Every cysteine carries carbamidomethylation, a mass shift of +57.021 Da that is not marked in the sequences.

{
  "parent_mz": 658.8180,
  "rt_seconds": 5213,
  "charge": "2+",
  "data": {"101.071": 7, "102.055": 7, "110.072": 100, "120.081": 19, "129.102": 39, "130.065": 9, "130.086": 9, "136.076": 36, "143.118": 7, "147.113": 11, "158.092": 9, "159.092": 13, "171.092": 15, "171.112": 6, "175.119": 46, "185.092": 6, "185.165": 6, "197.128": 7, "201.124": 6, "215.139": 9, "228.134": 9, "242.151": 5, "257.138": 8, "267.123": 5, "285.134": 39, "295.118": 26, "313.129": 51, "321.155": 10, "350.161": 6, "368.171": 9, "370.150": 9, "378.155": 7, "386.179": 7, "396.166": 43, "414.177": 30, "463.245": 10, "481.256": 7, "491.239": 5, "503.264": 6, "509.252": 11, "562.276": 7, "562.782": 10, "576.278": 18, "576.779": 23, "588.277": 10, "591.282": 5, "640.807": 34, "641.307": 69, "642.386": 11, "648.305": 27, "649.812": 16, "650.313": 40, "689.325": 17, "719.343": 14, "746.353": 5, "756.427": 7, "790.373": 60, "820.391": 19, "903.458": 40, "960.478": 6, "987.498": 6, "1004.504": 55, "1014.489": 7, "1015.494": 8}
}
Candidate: (fo)-FHTITTSYYR
Chance of being right: 85%
Close rivals: another sequence or form (confidence 15%)
PTMs: formylation on the N-terminus; Molecular formula: C61H85N15O18; Monoisotopic mass: 1315.6197 Da; Cleavages seen: 6 of 9; Precursor neutral mass: 1315.621 Da
Ions assigned: imm. H = 110.072; imm. F = 120.081; imm. Y = 136.076; y1-NH3+ = 158.092; y1+ = 175.119; internal TI-H2O = 197.128; internal TI = 215.139; a2+ = 285.134; b2-H2O+ = 295.118; b2+ = 313.129; y2-NH3+ = 321.155; a3+ = 386.179; b3-H2O+ = 396.166; b3+ = 414.177; b4-H2O+ = 509.252; y9-H2O++ = 562.276; y4+ = 588.277; p-H2O++ = 649.812; y5+ = 689.325; y6+ = 790.373; y7+ = 903.458; y8+ = 1004.504

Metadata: Taxonomy: Mus musculus. Sample conditions: genotype: wild type; material: skeletal muscle; extract: integral membrane fraction (carbonate-extracted); time: adult. Proteins were cut into peptides with trypsin.